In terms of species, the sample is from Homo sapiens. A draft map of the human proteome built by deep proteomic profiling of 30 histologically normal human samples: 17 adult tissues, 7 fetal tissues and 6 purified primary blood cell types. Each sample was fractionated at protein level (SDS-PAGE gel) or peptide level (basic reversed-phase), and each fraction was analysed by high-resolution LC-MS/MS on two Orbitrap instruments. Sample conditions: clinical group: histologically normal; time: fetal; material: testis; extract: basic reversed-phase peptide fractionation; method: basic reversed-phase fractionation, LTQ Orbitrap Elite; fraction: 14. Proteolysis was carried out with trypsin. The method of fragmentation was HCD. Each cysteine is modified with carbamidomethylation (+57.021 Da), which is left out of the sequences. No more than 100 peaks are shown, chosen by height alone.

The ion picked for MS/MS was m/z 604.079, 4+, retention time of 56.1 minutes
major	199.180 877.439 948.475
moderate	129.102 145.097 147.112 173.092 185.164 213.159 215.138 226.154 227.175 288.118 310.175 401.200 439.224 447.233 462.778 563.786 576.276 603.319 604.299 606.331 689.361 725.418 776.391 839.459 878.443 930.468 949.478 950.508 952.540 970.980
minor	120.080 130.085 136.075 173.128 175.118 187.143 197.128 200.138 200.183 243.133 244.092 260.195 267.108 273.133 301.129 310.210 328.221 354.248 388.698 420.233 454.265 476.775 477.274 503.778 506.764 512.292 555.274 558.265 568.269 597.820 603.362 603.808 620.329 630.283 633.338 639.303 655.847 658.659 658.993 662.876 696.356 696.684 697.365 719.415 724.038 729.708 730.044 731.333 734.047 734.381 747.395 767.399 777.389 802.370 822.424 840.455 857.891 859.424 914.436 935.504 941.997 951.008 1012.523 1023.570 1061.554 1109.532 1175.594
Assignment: IITADPKKELENLATSLEHYK (confidence 99%)
Elemental formula: C108H177N27O35
Theoretical neutral mass: 2412.2900 Da
Backbone bonds with an ion: 14 of 20
From protein: KIF-binding protein (KIFBP, Q96EK5)
Residues: 557-577
Protein's organism: Homo sapiens
Measured neutral mass: 2412.287 Da
Residues the ladder does not order: A4-D5, P6-E11
Interpreted peaks:
129.102  y(1)-H2O
130.085  y(1)-NH3
136.075  imm(Y)
145.097  int. TA-CO
147.112  y(1)
173.092  int. TA
187.143  int. IT-CO
197.128  int. IT-H2O
199.180  a(2)
200.183  a(2) M+1
215.138  int. IT
226.154  int. PK
227.175  b(2)
243.133  int. EL
244.092  int. EN
267.108  int. EH
273.133  int. HY-CO
288.118  int. TAD
301.129  int. HY
310.175  y(2)
310.210  b(3)-H2O
328.221  b(3)
354.248  int. PKK
388.698  y(6) 2+
401.200  int. ITAD
439.224  y(7) 2+
447.233  y(3)
558.265  y(4)-H2O
576.276  y(4)
689.361  y(5)
725.418  int. PKKELE
729.708  y(19) 3+
730.044  y(19) 3+ M+1
767.399  y(20) 3+
776.391  y(6)
777.389  y(6) M+1
859.424  y(7)-H2O
877.439  y(7)
878.443  y(7) M+1
930.468  y(8)-H2O
941.997  y(16)-NH3 2+
948.475  y(8)
949.478  y(8) M+1
950.508  y(16) 2+
951.008  y(16) 2+ M+1
1061.554  y(9)
1175.594  y(10)